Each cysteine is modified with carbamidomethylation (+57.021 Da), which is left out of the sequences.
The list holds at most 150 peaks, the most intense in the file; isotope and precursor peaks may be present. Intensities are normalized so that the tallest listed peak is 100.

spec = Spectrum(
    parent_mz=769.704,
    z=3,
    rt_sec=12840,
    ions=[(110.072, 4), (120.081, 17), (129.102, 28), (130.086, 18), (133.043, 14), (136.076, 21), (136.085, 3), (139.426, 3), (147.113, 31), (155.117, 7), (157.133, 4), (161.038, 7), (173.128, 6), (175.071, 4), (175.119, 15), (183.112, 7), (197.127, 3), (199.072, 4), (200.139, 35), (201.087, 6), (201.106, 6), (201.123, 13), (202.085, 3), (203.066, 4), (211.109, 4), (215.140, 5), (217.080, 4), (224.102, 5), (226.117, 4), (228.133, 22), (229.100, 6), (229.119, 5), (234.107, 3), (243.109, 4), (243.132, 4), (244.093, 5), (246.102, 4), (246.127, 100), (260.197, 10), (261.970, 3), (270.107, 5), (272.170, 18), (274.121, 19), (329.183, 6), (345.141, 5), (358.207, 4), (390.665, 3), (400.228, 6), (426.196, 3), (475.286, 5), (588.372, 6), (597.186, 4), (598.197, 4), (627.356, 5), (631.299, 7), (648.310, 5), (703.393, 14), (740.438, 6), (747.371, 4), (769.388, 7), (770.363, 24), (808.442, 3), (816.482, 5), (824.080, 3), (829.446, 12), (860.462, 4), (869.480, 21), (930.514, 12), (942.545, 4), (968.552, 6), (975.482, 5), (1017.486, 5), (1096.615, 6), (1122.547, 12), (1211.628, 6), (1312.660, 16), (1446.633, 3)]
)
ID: CISDAADKCNELNIDLSQIK, probability 90%
PTMs: only the fixed ones
Chemical formula: C94H159N27O36S2
Calculated mass: 2306.0882 Da
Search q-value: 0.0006
Observed mass: 2306.090 Da
Residues the ladder does not order: C1-I2, S3-L12, S17-Q18
Peak labels:
* 129.10 = y1-H2O+
* 130.09 = y1-NH3+
* 133.04 = a1+
* 147.11 = y1+
* 246.13 = a2+
* 260.20 = y2+
* 274.12 = b2+
* 329.18 = int(LSQ)
* 345.14 = int(SDAA)
* 400.23 = y7-NH3++
* 475.29 = y4+
* 588.37 = y5+
* 703.39 = y6+
* 816.48 = y7+
* 930.51 = y8+
* 1017.49 = y18++

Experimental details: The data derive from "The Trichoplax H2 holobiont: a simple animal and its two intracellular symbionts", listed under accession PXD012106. The origin of the sample is Trichoplax sp. H2. Sample conditions: material: whole animals. The peptides result from digestion with trypsin. Acquisition details: instrument Q Exactive, fragmentation HCD.